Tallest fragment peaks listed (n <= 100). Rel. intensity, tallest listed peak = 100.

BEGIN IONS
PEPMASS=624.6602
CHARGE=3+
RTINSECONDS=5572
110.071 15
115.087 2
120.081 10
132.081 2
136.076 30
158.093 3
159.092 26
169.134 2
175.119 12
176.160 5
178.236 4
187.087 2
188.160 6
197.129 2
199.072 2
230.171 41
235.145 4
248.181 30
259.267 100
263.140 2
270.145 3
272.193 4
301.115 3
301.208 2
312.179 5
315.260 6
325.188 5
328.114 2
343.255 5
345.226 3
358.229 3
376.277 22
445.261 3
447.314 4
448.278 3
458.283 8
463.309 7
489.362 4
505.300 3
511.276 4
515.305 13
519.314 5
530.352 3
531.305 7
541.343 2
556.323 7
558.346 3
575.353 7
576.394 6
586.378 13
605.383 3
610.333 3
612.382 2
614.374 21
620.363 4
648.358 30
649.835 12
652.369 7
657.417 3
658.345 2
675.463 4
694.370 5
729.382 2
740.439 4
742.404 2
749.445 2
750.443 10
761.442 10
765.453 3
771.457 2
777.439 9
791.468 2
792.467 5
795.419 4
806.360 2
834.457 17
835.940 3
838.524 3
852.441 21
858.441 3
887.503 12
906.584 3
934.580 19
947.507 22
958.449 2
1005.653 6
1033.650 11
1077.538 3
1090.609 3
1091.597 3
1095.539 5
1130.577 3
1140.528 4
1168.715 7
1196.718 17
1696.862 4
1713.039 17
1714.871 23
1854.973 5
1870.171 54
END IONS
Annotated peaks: imm(Y) at 136.08 | y1-NH3 at 158.09 | imm(W) at 159.09 | y1 at 175.12 | intact tag at 230.17 | a1 at 315.26 | b1 at 343.26 | y3 at 345.23 | b2 at 458.28 | b3 at 515.31 | y4 at 531.31 | a4 at 586.38 | b4 at 614.37 | y5 at 694.37 | a5 at 749.45 | b5 at 777.44 | y6 at 795.42 | b6 at 834.46 | y7 at 852.44 | y9 at 1095.54
Plausible peptides:
#1 [+229.1629]-IDGVYGWGTYWAVR	99%
Modifications: a TMT 6/10/11-plex tag on the N-terminus | Chemical formula: C87[13C]4H127N20[15N]O22 | Calculated monoisotopic mass: 1870.9569 Da | Precursor error: +1.0 ppm | Matched intensity: 28% | Backbone bonds with an ion: 12 of 13 | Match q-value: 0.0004 | Taxon: Bacillus subtilis | Observed mass: 1870.959 Da | Residues the ladder does not order: A12-V13

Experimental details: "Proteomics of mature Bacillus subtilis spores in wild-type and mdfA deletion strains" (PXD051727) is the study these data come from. The origin of the sample is Bacillus subtilis PY79. Experimental condition: strain: PY79; material: mature spores; extract: high pH reversed-phase peptide fraction; fraction: 7. Digestion enzyme: trypsin. Acquisition was done on Orbitrap Fusion.